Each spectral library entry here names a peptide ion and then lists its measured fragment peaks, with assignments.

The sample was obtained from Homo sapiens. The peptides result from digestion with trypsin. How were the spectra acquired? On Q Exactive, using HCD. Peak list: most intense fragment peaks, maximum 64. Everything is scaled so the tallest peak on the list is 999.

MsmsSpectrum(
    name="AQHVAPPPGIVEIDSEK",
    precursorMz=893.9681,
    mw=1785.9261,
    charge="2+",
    ms2=[(110.0709,954,"immonium H"),(120.0805,41),(126.0546,75),(129.1018,76,"y1-H2O"),(130.0859,48,"y1-NH3"),(138.0657,38),(141.1018,73,"internal AP-CO"),(142.2987,47),(147.1122,72,"y1"),(155.0804,93,"internal PG"),(156.0756,38),(169.0965,58,"internal AP"),(195.1118,47,"internal PP"),(200.1022,43,"b2"),(209.1389,210,"internal HV-CO"),(227.1016,78),(229.1172,50,"internal VE"),(237.1338,231,"internal HV"),(240.1692,37),(249.0961,41),(252.1332,47,"internal PPG"),(268.1647,95,"internal VAP"),(290.1602,198),(293.1717,44),(294.1174,59),(302.1231,103),(308.1704,137,"internal HVA"),(319.1500,279,"b3-H2O"),(320.1417,41),(337.1609,977,"b3"),(337.2193,80),(363.1844,87,"y3"),(365.2200,84,"internal VAPP"),(367.2325,38,"internal PGIV"),(374.1688,37),(393.1861,71),(408.2377,127),(419.2020,44,"b4-NH3"),(434.2747,39),(436.2281,526,"b4"),(462.2689,60,"internal PPPGI"),(464.2218,76),(464.2879,58,"internal PPGIV"),(478.2072,56),(479.2756,68),(496.2746,55,"internal PGIVE"),(507.2654,766,"b5"),(561.3451,50),(591.2968,51,"y5"),(593.3267,85,"internal PPGIVE"),(690.3788,64),(720.3397,67,"y6"),(794.4206,116,"y15++"),(803.4605,45),(819.4066,60,"y7"),(821.4351,83),(896.1149,50),(918.4897,89),(989.5181,47,"y9"),(1086.5640,139,"y10"),(1183.6162,273,"y11"),(1280.6685,999,"y12"),(1351.7067,352,"y13"),(1450.7775,49,"y14")]
)
Probability: 99%

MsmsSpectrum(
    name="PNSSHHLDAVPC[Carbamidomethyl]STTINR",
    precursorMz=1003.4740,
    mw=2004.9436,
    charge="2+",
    ms2=[(110.0709,848,"immonium H"),(111.4986,359),(111.5541,331),(111.6096,178),(111.6653,65),(112.0864,51,"immonium R-NH3"),(115.0864,65),(158.0912,58,"y1-NH3"),(162.1019,226),(167.0802,45),(175.1184,264,"y1"),(190.0968,109),(212.1021,156,"b2"),(223.1543,117,"internal HL-CO"),(225.0977,55,"internal SH"),(230.0943,71,"internal PC[Carbamidomethyl]-CO"),(247.1288,58,"internal HH-CO"),(251.1490,106,"internal HL"),(254.1129,56),(258.0917,196,"internal PC[Carbamidomethyl]"),(272.1338,113,"y2-NH3"),(275.1236,100,"internal HH"),(289.1599,75,"y2"),(299.1335,102,"b3"),(341.1438,45),(345.1192,76,"internal PC[Carbamidomethyl]S"),(348.1644,56),(366.1754,84,"internal HLD"),(368.1513,71,"b4-H2O"),(386.1645,64,"b4"),(402.2416,44,"y3"),(428.1564,63),(437.2133,79,"internal HLDA"),(477.2177,62),(495.2289,223,"a5"),(503.3073,42),(505.2123,124,"b5-H2O"),(511.1938,57),(523.2236,280,"b5"),(529.2039,79),(536.2850,65),(632.2885,227,"a6"),(642.2784,75),(660.2836,323,"b6"),(691.3684,54,"y6"),(742.3593,46,"y13++"),(745.3712,61,"a7"),(773.3671,158,"b7"),(810.8959,75,"y14++"),(888.3928,252,"b8"),(898.4219,51),(931.4302,167,"y8-NH3"),(948.4526,999,"y8"),(954.9439,44,"y17++"),(959.4280,189,"b9"),(994.4714,121,"p-H2O++"),(994.9664,195,"p-NH3++"),(1030.4983,64,"y9-NH3"),(1047.5190,145,"y9"),(1058.4955,372,"b10"),(1118.5563,428,"y10"),(1233.5841,371,"y11"),(1346.6671,389,"y12"),(1483.7258,319,"y13")]
)
Probability: 99%

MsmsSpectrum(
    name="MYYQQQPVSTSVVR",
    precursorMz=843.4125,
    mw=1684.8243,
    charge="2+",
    ms2=[(112.0865,75,"immonium R-NH3"),(115.0863,56),(116.0703,77),(136.0751,245,"immonium Y"),(142.0969,70),(158.0919,128,"y1-NH3"),(169.1329,671),(171.0759,63),(175.1182,999,"y1"),(183.1486,125),(187.1071,107),(189.0863,77),(197.1276,487),(211.1428,102),(225.8461,62),(240.0964,124),(257.1590,246,"y2-NH3"),(258.1069,227,"internal STS-H2O"),(266.1487,184,"internal PVS-H2O"),(267.1152,148,"a2"),(270.1432,106,"internal VST-H2O"),(274.1865,133,"y2"),(276.1173,53,"internal STS"),(284.1591,406,"internal PVS"),(288.1536,55,"internal VST"),(292.1293,64),(295.1084,96,"b2"),(339.2060,146),(349.1862,75),(356.2291,62,"y3-NH3"),(357.1739,240),(365.2198,51),(367.1985,187),(373.2538,72,"y3"),(375.1872,88,"internal VSTS"),(385.2079,136,"internal PVST"),(410.1957,54),(436.2160,150),(443.2583,57,"y4-NH3"),(454.2272,321),(456.2468,56),(460.2859,131,"y4"),(470.2429,71),(472.2392,174,"internal PVSTS"),(474.2498,52),(525.3041,56),(535.2867,82),(543.3119,125),(553.2955,271),(561.3357,74,"y5"),(571.3058,141,"internal PVSTSV"),(631.3453,67),(633.3054,52),(648.3652,115,"y6"),(670.3736,94),(800.4609,219),(801.4544,67),(814.4747,96),(815.4562,68),(826.4771,450,"y8-H2O"),(827.4637,445,"y8-NH3"),(845.0328,69),(972.5387,110,"y9"),(1100.6063,92,"y10")]
)
Probability: 99%